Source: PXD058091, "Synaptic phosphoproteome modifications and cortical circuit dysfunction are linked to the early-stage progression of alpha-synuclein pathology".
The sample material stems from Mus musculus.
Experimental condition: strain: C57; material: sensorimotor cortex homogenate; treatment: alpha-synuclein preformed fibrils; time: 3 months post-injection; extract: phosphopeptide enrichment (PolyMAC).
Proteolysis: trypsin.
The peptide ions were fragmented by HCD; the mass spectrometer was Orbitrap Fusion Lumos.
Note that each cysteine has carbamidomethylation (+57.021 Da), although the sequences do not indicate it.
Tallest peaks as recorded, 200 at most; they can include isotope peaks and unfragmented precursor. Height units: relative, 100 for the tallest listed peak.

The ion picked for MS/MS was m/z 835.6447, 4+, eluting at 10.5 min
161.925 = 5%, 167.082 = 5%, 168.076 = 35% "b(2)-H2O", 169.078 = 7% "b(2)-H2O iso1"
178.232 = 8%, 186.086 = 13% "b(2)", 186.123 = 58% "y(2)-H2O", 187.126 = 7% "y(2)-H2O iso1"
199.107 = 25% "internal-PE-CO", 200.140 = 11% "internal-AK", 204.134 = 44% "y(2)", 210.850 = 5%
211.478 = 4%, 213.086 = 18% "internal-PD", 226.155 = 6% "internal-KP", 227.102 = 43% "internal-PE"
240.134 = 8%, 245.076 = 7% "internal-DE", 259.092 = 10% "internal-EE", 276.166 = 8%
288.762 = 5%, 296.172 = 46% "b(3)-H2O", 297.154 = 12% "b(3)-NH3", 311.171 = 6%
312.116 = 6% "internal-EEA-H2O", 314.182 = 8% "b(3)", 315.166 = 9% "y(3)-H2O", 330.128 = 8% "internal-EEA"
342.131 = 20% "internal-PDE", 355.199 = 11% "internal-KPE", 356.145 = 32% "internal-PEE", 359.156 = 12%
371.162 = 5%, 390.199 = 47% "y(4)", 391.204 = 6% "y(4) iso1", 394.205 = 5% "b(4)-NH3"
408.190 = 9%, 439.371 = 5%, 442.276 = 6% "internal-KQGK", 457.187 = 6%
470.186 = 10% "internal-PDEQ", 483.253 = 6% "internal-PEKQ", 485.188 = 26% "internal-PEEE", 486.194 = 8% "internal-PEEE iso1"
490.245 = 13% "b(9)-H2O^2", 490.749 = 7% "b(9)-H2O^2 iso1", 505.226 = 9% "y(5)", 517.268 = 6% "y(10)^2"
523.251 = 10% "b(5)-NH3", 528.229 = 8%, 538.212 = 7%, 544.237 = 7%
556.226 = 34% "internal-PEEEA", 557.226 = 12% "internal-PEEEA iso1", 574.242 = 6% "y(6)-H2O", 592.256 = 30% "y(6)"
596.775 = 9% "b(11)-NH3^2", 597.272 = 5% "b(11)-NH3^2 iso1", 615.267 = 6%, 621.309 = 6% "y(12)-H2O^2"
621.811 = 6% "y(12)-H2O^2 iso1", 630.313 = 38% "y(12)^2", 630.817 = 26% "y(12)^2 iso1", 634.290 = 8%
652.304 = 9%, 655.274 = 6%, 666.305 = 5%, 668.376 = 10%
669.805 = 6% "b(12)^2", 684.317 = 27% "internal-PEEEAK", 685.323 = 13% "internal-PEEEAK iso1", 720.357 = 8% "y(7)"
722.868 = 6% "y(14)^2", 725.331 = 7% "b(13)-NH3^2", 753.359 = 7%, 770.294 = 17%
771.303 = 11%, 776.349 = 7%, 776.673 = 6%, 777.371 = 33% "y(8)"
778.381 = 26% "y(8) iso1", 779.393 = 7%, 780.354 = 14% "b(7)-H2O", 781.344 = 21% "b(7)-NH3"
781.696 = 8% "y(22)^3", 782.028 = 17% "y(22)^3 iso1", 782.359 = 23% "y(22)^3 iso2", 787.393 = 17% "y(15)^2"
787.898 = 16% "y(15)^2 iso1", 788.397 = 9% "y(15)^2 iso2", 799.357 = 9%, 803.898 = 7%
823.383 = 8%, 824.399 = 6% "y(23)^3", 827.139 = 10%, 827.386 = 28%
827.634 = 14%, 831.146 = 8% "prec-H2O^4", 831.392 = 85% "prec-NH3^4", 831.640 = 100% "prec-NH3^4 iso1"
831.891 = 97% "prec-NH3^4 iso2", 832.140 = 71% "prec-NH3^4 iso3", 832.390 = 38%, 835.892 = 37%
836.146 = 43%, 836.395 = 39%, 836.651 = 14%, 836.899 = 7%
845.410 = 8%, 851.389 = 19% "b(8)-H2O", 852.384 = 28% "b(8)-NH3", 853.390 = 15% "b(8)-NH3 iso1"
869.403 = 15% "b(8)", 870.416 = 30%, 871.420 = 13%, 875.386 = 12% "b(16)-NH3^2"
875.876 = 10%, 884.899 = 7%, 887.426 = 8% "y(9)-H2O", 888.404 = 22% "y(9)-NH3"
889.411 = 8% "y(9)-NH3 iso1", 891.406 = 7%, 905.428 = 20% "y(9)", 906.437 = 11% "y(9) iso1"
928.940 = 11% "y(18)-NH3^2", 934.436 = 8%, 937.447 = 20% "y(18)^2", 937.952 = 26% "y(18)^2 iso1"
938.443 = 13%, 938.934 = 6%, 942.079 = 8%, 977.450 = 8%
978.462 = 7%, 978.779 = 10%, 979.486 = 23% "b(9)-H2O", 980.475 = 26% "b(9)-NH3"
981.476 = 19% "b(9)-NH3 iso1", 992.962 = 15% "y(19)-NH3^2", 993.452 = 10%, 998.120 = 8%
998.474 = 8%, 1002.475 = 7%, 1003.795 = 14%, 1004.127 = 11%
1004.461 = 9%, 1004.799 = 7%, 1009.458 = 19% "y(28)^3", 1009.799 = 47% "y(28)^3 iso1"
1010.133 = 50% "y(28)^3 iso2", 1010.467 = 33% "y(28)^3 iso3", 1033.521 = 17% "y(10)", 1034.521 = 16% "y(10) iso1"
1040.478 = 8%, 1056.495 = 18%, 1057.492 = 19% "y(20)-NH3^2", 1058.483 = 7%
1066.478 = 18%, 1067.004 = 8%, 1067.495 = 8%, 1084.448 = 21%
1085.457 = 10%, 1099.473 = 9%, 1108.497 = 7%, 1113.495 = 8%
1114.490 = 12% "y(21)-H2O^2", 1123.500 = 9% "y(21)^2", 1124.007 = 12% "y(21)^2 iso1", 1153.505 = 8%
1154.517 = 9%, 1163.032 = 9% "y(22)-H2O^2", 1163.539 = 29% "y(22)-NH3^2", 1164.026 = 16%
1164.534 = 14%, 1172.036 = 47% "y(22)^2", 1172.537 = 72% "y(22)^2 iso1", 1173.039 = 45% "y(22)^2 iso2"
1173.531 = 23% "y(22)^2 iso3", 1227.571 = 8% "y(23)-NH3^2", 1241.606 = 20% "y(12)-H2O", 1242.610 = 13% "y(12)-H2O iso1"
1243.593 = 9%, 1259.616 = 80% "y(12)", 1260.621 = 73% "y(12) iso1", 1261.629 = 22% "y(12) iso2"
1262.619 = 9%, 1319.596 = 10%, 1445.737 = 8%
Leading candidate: QGKPEEEAKPDEQGQDEGKPEKQGKSDGEGK (99%)
Mods: none
Molecular formula: C136H219N41O57
Explained intensity: 73%
Cleavages seen: 18 of 30
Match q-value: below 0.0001
Stretches of unproven order: Q1-G2, P4-A8, D11-E12, G14-D16, G18-K19, P20-E21, G28-E29, G30-K31